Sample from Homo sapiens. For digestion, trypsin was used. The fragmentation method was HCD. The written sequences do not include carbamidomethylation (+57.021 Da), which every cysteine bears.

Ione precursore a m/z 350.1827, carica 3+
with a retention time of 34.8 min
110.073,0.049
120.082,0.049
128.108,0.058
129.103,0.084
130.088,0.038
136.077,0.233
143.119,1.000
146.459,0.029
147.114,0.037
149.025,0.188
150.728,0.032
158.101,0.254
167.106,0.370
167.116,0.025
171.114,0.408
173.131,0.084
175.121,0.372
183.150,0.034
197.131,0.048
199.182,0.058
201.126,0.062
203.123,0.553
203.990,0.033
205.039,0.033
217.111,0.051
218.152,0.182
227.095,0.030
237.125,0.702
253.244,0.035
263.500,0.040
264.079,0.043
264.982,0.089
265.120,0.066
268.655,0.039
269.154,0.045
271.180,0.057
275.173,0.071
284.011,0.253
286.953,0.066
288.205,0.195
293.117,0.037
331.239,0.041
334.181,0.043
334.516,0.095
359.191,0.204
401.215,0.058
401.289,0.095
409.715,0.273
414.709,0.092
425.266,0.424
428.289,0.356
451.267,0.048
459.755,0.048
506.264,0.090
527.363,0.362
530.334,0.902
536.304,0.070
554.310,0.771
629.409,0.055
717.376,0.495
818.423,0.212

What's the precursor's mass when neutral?
Taking the proton mass 1.00728 off the m/z and then multiplying by 3 gives 1047.526 Da.

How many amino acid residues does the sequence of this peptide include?
Peptide length = 8 residues.

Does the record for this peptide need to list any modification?
The answer is no.

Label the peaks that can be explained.
110.073 H immonium | 136.077 Y immonium | 175.121 y1 | 203.123 a2 | 268.655 y4-H2O²⁺ | 271.180 y2-NH3 | 288.205 y2 | 359.191 y5²⁺ | 409.715 y6²⁺ | 425.266 y3 | 536.304 y4-H2O | 554.310 y4 | 717.376 y5 | 818.423 y6

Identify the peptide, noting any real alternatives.
MVTYEHLR [99%]

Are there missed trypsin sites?
The peptide contains none.